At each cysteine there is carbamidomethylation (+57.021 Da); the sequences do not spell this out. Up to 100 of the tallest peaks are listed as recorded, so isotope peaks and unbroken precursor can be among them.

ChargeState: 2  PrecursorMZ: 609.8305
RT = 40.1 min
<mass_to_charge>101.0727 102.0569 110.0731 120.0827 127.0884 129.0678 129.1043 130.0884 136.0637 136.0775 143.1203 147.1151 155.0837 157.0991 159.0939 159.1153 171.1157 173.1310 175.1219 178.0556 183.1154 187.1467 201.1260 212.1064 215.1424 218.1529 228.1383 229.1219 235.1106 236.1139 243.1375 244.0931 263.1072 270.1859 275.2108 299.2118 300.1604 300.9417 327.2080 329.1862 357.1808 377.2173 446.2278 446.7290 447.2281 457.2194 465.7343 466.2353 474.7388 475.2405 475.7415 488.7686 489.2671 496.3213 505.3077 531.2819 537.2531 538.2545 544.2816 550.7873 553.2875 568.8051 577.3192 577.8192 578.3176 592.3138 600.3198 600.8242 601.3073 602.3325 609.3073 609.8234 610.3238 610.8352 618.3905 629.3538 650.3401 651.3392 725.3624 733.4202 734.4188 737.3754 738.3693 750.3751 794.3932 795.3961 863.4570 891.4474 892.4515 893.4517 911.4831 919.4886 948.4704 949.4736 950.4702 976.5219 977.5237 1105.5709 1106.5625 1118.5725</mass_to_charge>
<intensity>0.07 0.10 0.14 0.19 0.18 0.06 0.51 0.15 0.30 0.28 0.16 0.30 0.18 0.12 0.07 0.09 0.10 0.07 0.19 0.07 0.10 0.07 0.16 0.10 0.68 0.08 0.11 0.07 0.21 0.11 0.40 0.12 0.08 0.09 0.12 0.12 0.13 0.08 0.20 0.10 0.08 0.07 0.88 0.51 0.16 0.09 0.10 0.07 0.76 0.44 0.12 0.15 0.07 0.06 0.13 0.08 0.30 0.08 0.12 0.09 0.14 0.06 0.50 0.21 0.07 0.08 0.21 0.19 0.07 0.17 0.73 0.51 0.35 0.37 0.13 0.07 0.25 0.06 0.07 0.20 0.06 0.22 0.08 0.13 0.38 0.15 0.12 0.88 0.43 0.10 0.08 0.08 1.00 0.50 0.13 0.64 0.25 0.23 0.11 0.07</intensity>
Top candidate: IEGWDITEKK
Confidence in the match: very strong, 99%
Alternative assignments: none found
PTMs: none | Molecular formula: C55H87N13O18 | Error: +14.1 ppm | Bonds covered: 8 of 9 | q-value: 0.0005 | Order not shown by the fragments: T7-E8
Labelled peaks: imm. E (102.0569), y_1-18 (129.1043), y_1-17 (130.0884), y_1 (147.1151), imm. W (159.0939), a_2 (215.1424), b_2 (243.1375), y_2 (275.2108), b_3 (300.1604), y_8(2+) (488.7686), y_8(2+) 13C (489.2671), y_4 (505.3077), y_9-18(2+) (544.2816), y_9(2+) (553.2875), y_5 (618.3905), y_6 (733.4202), y_6 13C (734.4188), y_7 (919.4886), y_8 (976.5219), y_8 13C (977.5237), y_9 (1105.5709)

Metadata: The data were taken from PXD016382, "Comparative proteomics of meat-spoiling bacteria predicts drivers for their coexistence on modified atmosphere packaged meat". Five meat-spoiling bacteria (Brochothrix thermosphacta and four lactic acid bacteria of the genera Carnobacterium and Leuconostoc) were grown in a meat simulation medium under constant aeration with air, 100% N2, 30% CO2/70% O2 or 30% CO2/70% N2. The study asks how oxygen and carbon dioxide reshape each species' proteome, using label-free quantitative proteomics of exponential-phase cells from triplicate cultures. The sample: material: bacterial cells; medium: meat simulation medium; time: exponential growth phase. The protease here was trypsin. Tandem mass spectra were obtained on Q Exactive HF-X by means of HCD fragmentation.